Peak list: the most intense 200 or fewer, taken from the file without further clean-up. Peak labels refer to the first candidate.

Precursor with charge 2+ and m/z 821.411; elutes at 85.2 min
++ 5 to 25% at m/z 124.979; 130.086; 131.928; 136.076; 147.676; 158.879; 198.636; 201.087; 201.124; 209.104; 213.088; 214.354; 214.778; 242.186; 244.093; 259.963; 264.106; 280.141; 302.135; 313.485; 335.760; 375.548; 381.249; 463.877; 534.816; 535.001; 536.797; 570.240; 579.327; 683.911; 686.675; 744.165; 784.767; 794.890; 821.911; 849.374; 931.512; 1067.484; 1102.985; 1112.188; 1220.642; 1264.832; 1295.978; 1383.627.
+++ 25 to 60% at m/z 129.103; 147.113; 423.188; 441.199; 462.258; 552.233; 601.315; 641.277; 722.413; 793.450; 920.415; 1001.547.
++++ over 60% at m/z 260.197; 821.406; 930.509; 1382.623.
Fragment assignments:
| m/z | ion |
|---|---|
| 260.197 | y2 |
| 1382.623 | b13 |
| 930.509 | y8 |
| 552.233 | b5-H2O |
| 147.113 | y1 |
| 1001.547 | y9 |
| 722.413 | y6 |
| 441.199 | b4 |
| 641.277 | b6 |
| 920.415 | b9 |
| 423.188 | b4-H2O |
| 129.103 | y1-H2O |
| 601.315 | y11++ |
| 462.258 | y4 |
| 793.450 | y7 |
| 1067.484 | b10 |
| 1383.627 | b13 isotope |
| 570.240 | b5 |
| 213.088 | a2 |
| 849.374 | b8 |
| 130.086 | y1-NH3 |
| 201.124 | int(VT) |
| 536.797 | y10++ |
| 242.186 | y2-H2O |
| 931.512 | y8 isotope |
| 302.135 | int(TEA) |
| 280.141 | int(AAH) |
| 209.104 | int(AH) |
| 201.087 | int(EA) |
Sequence: [Gln->pyro-Glu]-QEVTEAAHAFISDLK (confidence 0.99)
Modified residues: cyclisation to pyroglutamate on the N-terminus; Formula: C73H112N18O25; Explained intensity: 67%; Backbone bonds with an ion: 10 of 14; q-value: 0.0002; Stretches of unproven order: Q1-T4, S12-D13

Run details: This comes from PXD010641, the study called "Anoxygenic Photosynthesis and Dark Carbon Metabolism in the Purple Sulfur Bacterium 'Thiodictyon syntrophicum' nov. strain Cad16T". In terms of species, the sample is from Candidatus Thiodictyon syntrophicum str. Cad16. Peptides were produced with trypsin as the protease. For these measurements the instrument was Q Exactive and fragmentation was done by HCD.